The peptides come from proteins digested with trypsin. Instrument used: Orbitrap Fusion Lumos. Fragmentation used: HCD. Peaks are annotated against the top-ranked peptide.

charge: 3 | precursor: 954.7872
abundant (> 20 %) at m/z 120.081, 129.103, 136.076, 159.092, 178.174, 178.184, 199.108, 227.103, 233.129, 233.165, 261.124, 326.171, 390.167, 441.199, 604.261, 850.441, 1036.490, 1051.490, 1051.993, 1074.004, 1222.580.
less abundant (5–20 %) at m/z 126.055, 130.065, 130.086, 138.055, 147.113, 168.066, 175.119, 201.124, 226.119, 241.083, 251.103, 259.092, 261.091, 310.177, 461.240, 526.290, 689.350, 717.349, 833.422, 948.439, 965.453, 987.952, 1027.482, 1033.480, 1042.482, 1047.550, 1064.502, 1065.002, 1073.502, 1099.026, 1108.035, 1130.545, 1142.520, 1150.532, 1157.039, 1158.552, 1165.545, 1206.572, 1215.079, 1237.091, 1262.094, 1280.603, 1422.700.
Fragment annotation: nothing assigned
Match: no confident match
Observed mass: 2861.340 Da